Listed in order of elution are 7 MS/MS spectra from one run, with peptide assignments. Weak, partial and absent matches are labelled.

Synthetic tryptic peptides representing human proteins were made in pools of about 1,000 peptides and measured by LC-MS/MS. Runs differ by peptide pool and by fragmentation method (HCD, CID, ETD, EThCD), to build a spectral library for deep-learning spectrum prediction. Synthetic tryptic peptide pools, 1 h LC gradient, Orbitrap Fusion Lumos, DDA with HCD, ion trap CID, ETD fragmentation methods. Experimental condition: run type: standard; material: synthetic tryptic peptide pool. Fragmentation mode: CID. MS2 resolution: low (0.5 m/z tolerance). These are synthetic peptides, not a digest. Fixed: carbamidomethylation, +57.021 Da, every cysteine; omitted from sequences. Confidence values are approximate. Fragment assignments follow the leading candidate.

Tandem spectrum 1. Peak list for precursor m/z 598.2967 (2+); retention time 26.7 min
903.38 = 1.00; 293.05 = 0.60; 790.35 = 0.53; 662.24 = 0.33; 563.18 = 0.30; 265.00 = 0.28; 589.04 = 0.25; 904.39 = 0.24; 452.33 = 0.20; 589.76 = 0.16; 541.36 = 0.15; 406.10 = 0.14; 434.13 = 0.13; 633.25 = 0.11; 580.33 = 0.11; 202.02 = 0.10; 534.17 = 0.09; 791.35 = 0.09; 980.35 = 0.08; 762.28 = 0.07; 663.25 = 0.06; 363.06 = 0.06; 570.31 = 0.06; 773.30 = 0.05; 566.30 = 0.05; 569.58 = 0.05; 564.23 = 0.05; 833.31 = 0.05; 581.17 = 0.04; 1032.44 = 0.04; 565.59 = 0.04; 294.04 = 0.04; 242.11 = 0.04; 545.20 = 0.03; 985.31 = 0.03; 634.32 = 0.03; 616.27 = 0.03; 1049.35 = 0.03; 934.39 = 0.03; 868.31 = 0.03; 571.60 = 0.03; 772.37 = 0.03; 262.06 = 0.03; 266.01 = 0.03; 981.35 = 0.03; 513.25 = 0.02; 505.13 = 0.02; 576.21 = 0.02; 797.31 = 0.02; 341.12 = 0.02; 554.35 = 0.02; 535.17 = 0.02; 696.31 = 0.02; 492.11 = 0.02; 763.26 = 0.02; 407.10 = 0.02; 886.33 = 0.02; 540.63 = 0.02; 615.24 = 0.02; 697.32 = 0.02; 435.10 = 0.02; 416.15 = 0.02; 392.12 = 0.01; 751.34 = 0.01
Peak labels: 262.06 (y2 +DK), 363.06 (y3 +T), 434.13 (y4 +A), 563.18 (y5 +E), 662.24 (y6 +V), 790.35 (y7 +Q), 903.38 (y8 +I), 452.33 (y8 2+), 293.05 (b2 +YE), 406.10 (b3 +I), 534.17 (b4 +Q), 633.25 (b5 +V), 762.28 (b6 +E), 833.31 (b7 +A), 934.39 (b8 +T), 1049.35 (b9 +D), 545.20 (y5-H2O), 772.37 (y7-H2O), 773.30 (y7-NH3), 615.24 (b5-H2O), 616.27 (b5-NH3), 265.00 (a2), 589.04 (parent-H2O 2+), 407.10 (b3 13C), 435.10 (y4 13C), 535.17 (b4 13C), 564.23 (y5 13C), 634.32 (b5 13C), 663.25 (y6 13C), 763.26 (b6 13C), 791.35 (y7 13C), 904.39 (y8 13C)
Best hit: YEIQVEATDK
Reliability: very strong, 99%
Precursor mass error: +1.7 ppm
Share of listed intensity explained: 79%
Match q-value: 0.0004
Cleavage: one end was not made by the enzyme
Order not shown by the fragments: Y1-E2

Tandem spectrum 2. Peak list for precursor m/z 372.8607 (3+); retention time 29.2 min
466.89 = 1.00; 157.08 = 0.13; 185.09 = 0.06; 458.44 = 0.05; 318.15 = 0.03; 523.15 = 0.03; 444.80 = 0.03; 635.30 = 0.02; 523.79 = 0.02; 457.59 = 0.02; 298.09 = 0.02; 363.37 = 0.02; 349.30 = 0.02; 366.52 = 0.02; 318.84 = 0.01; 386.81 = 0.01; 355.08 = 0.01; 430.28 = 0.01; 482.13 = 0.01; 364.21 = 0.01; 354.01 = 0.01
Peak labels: 635.30 (y5), 318.15 (y5 2+), 466.89 (y7 2+ +CH), 523.15 (y8 2+ +I), 185.09 (b2 +AI), 482.13 (b4 +CH), 157.08 (a2)
Best hit: AICHPLMFK
Reliability: very strong, 98%
Precursor mass error: -1.5 ppm
Share of listed intensity explained: 82%
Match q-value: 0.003
Cleavage: one end was not made by the enzyme
Order not shown by the fragments: C3-H4, P5-K9

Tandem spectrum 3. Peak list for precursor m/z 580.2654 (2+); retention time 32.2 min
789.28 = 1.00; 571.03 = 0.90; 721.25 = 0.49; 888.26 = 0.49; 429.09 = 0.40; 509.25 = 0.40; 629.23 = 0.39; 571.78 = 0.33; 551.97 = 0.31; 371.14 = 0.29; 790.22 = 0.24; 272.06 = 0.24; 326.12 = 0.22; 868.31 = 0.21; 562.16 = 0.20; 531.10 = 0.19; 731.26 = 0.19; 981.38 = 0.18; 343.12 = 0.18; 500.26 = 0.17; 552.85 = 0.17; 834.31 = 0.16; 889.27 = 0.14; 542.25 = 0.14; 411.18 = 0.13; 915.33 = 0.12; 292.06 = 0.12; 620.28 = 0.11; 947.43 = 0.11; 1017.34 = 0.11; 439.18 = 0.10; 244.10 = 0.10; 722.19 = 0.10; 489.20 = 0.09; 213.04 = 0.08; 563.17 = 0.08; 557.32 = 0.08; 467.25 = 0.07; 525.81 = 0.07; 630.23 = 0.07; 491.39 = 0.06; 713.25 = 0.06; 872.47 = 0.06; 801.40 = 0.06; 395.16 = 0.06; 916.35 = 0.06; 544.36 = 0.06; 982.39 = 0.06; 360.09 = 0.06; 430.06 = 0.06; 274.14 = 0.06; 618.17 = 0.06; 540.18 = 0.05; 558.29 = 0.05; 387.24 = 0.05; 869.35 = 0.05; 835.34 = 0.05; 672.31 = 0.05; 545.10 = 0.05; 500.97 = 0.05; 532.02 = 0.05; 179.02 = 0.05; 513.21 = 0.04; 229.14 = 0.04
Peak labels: 179.02 (y1 +C), 292.06 (y2 +L), 429.09 (y3 +H), 542.25 (y4 +L), 629.23 (y5 +S), 789.28 (y6 +C), 395.16 (y6 2+), 888.26 (y7 +V), 1017.34 (y8 +E), 509.25 (y8 2+), 272.06 (b3 +AAE), 371.14 (b4 +V), 531.10 (b5 +C), 618.17 (b6 +S), 731.26 (b7 +L), 868.31 (b8 +H), 981.38 (b9 +L), 274.14 (y2-H2O), 411.18 (y3-H2O), 500.26 (y8-H2O 2+), 513.21 (b5-H2O), 713.25 (b7-H2O), 244.10 (a3), 343.12 (a4), 571.03 (parent-H2O 2+), 430.06 (y3 13C), 532.02 (b5 13C), 630.23 (y5 13C), 790.22 (y6 13C), 869.35 (b8 13C), 889.27 (y7 13C), 982.39 (b9 13C)
Best hit: AAEVCSLHLC
Reliability: very strong, 99%
Precursor mass error: +0.1 ppm
Share of listed intensity explained: 65%
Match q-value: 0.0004
Cleavage: one end was not made by the enzyme
Order not shown by the fragments: none

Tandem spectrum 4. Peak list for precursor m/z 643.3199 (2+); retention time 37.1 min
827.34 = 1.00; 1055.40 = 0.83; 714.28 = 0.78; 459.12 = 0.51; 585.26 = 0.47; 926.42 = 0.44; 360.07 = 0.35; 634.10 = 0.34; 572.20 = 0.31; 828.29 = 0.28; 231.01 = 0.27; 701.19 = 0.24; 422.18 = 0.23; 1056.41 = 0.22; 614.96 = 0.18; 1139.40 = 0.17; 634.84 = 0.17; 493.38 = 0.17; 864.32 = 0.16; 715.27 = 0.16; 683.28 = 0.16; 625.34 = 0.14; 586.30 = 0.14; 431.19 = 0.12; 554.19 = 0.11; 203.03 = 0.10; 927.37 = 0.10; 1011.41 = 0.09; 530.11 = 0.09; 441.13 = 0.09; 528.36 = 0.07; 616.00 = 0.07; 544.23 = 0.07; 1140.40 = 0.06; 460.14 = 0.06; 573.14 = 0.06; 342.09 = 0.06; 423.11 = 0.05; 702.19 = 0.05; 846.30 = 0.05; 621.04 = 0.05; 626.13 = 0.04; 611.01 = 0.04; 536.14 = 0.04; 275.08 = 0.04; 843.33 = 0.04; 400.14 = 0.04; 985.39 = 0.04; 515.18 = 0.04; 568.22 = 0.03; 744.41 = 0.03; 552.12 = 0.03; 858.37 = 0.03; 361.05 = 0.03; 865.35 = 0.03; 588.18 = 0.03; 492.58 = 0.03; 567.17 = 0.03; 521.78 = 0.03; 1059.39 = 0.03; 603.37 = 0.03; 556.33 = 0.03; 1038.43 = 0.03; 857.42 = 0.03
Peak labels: 275.08 (y2 +QK), 422.18 (y3 +F), 585.26 (y4 +Y), 714.28 (y5 +E), 827.34 (y6 +I), 926.42 (y7 +V), 1055.40 (y8 +E), 528.36 (y8 2+), 231.01 (b2 +TE), 360.07 (b3 +E), 459.12 (b4 +V), 572.20 (b5 +I), 701.19 (b6 +E), 864.32 (b7 +Y), 1011.41 (b8 +F), 1139.40 (b9 +Q), 567.17 (y4-H2O), 568.22 (y4-NH3), 1038.43 (y8-NH3), 342.09 (b3-H2O), 441.13 (b4-H2O), 554.19 (b5-H2O), 683.28 (b6-H2O), 846.30 (b7-H2O), 203.03 (a2), 431.19 (a4), 544.23 (a5), 634.10 (parent-H2O 2+), 361.05 (b3 13C), 423.11 (y3 13C), 460.14 (b4 13C), 573.14 (b5 13C), 586.30 (y4 13C), 702.19 (b6 13C), 715.27 (y5 13C), 828.29 (y6 13C), 865.35 (b7 13C), 927.37 (y7 13C), 1056.41 (y8 13C), 1140.40 (b9 13C)
Best hit: TEEVIEYFQK
Reliability: very strong, 99%
Precursor mass error: +1.1 ppm
Share of listed intensity explained: 85%
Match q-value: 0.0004
Cleavage: one end was not made by the enzyme
Order not shown by the fragments: T1-E2

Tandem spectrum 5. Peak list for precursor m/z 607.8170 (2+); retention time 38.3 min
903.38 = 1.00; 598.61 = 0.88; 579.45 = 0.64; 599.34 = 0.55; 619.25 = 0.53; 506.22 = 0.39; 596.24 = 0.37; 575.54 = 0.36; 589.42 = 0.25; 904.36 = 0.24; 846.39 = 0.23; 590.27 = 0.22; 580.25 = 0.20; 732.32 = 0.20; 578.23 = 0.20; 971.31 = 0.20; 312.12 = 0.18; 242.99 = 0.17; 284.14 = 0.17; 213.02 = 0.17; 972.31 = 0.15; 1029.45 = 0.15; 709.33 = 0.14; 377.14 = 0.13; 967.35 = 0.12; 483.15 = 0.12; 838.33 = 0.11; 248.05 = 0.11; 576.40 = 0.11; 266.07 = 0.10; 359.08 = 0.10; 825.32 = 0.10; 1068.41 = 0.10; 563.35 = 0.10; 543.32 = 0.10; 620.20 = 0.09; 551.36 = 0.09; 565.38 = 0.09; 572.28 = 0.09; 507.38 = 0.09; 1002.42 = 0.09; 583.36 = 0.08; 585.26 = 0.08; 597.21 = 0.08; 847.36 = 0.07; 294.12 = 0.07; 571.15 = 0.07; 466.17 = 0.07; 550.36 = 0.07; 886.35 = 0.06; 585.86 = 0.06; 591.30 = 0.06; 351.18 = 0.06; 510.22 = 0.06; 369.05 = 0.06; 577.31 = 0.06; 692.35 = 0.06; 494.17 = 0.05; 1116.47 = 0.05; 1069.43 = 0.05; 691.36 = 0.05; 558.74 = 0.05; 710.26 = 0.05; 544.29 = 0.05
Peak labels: 248.05 (y2 +TK), 377.14 (y3 +E), 506.22 (y4 +E), 619.25 (y5 +L), 732.32 (y6 +I), 846.39 (y7 +N), 903.38 (y8 +G), 1002.42 (y9 +V), 213.02 (b2 +(+26)-EG), 312.12 (b3 +V), 369.05 (b4 +G), 483.15 (b5 +N), 596.24 (b6 +I), 709.33 (b7 +L), 838.33 (b8 +E), 967.35 (b9 +E), 1068.41 (b10 +T), 359.08 (y3-H2O), 886.35 (y8-NH3), 294.12 (b3-H2O), 351.18 (b4-H2O), 466.17 (b5-NH3), 578.23 (b6-H2O), 691.36 (b7-H2O), 692.35 (b7-NH3), 284.14 (a3), 598.61 (parent-H2O 2+), 507.38 (y4 13C), 597.21 (b6 13C), 620.20 (y5 13C), 710.26 (b7 13C), 847.36 (y7 13C), 904.36 (y8 13C), 1069.43 (b10 13C)
Best hit: (+26)-EGVGNILEETK
Reliability: moderate, 65%

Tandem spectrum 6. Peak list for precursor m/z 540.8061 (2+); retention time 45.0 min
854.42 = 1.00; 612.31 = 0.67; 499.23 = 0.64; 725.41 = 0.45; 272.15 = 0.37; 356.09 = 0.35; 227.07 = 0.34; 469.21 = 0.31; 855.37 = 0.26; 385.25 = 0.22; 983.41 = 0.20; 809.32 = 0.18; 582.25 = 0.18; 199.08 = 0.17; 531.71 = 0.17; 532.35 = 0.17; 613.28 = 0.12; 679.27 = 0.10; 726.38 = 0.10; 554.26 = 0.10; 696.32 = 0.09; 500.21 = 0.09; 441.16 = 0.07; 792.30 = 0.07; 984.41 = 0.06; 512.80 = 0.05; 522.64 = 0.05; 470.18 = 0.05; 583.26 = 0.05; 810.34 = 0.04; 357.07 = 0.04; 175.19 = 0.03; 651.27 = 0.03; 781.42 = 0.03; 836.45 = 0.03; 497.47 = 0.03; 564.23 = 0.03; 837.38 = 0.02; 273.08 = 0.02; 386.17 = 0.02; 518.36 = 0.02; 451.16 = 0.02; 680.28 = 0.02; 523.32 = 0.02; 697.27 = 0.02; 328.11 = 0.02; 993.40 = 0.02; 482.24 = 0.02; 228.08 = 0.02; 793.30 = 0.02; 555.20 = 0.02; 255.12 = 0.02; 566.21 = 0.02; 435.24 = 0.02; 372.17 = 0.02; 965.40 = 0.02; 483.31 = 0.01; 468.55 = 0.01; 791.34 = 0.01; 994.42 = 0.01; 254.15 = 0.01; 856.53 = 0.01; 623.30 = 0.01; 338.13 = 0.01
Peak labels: 175.19 (y1 +R), 272.15 (y2 +P), 385.25 (y3 +L), 499.23 (y4 +N), 612.31 (y5 +L), 725.41 (y6 +L), 854.42 (y7 +E), 983.41 (y8 +E), 227.07 (b2 +PE), 356.09 (b3 +E), 469.21 (b4 +L), 582.25 (b5 +L), 696.32 (b6 +N), 809.32 (b7 +L), 836.45 (y7-H2O), 338.13 (b3-H2O), 451.16 (b4-H2O), 564.23 (b5-H2O), 679.27 (b6-NH3), 791.34 (b7-H2O), 792.30 (b7-NH3), 199.08 (a2), 328.11 (a3), 441.16 (a4), 554.26 (a5), 781.42 (a7), 531.71 (parent-H2O 2+), 357.07 (b3 13C), 386.17 (y3 13C), 470.18 (b4 13C), 500.21 (y4 13C), 583.26 (b5 13C), 613.28 (y5 13C), 680.28 (b6-NH3 13C), 697.27 (b6 13C), 726.38 (y6 13C), 793.30 (b7-NH3 13C), 810.34 (b7 13C), 855.37 (y7 13C), 984.41 (y8 13C)
Best hit: PEELLNLPR
Reliability: very strong, 99%
Precursor mass error: +0.1 ppm
Share of listed intensity explained: 91%
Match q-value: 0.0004
Cleavage: one end was not made by the enzyme
Order not shown by the fragments: none

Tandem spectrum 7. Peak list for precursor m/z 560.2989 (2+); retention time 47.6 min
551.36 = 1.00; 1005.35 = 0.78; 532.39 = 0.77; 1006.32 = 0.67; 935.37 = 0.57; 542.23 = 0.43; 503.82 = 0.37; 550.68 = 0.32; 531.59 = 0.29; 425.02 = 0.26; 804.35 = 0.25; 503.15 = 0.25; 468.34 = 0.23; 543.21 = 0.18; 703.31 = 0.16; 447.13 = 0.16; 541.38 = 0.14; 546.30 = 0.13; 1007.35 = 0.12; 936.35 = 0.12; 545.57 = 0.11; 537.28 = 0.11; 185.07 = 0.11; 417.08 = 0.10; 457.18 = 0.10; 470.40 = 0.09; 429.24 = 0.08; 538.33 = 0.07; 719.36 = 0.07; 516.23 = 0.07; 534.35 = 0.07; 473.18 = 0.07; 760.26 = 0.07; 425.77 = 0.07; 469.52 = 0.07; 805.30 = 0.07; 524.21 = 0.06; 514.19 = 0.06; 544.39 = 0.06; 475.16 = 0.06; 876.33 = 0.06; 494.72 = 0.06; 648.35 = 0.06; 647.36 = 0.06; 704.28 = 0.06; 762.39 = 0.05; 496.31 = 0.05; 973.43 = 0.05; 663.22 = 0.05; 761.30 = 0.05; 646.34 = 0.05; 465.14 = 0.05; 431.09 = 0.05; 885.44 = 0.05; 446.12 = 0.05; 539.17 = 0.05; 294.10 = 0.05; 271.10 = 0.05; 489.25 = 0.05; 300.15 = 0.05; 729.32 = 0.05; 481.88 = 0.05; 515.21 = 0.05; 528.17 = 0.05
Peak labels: 294.10 (y2 +FK), 457.18 (y3 +Y), 703.31 (y5 +FV), 804.35 (y6 +T), 935.37 (y7 +M), 468.34 (y7 2+), 503.82 (y8 2+ +A), 185.07 (b2 +LA), 417.08 (b4 +MT), 663.22 (b6 +FV), 973.43 (b8 +YF), 546.30 (b5-H2O), 551.36 (parent-H2O 2+), 704.28 (y5 13C), 805.30 (y6 13C), 936.35 (y7 13C)
Best hit: LAMTFVYFK
Reliability: very strong, 99%
Precursor mass error: -0.2 ppm
Share of listed intensity explained: 34%
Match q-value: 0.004
Cleavage: one end was not made by the enzyme
Order not shown by the fragments: F5-V6